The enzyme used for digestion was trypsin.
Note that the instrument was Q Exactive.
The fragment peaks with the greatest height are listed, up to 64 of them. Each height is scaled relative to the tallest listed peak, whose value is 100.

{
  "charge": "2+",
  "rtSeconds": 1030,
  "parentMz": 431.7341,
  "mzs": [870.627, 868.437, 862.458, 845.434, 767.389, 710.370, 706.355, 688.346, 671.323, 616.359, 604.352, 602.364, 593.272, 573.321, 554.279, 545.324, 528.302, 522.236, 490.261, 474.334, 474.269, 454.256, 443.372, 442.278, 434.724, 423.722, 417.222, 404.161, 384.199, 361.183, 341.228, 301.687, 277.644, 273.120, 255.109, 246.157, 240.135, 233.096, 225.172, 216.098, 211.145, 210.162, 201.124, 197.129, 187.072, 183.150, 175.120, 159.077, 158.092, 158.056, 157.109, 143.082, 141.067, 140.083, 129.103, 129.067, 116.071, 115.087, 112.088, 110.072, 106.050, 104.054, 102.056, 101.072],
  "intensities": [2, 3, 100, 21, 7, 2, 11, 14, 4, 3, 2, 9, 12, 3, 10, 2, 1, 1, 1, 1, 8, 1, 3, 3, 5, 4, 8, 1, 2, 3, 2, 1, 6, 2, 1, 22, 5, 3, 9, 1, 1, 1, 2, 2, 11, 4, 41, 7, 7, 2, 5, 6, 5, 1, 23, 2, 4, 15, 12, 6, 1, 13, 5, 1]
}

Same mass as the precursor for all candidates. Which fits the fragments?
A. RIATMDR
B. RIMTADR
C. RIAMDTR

The peptide is RIATMDR (A).

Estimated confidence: 0.90
Alternatives: RLATMDR (0.10)
Matched peaks (top candidate):
104.05,M immonium
112.09,R-NH3 immonium
157.11,y1-H2O
158.09,y1-NH3
175.12,y1
273.12,y2-NH3
341.23,b3
404.16,y3-NH3
442.28,b4
522.24,y4
545.32,a5
573.32,b5
593.27,y5
671.32,b6-NH3
688.35,b6
706.36,y6
862.46,p